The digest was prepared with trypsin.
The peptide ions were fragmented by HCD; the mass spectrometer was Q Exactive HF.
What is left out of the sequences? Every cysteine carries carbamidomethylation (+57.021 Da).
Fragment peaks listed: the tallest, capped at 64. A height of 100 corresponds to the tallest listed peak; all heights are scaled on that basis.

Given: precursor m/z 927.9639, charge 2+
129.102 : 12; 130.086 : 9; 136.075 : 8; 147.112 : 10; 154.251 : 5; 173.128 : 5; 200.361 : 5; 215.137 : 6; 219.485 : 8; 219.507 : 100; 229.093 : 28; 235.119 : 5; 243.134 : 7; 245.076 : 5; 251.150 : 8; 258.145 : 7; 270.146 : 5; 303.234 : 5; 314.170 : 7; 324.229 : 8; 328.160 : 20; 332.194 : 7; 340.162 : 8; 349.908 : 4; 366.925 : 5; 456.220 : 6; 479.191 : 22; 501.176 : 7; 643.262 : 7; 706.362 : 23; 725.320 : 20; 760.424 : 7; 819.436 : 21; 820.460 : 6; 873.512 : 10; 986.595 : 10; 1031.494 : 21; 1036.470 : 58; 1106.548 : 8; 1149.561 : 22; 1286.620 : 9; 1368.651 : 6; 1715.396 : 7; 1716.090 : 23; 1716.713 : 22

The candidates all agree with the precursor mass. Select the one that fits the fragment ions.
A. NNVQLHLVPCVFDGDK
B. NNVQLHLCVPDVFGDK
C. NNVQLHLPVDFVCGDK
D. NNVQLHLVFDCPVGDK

The answer is NNVQLHLPVDFVCGDK, option C. Matched ions (b and y): 9 for A, 9 for B, 11 for C and 9 for D.

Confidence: secure, 99%
Labelled peaks:
mz,ion
147.112,y1
479.191,y4
725.320,y6
1036.470,y9
1149.561,y10
1286.620,y11
229.093,b2
328.160,b3
456.220,b4
706.362,b6
819.436,b7
129.102,y1-H2O
130.086,y1-NH3
251.150,internal-LH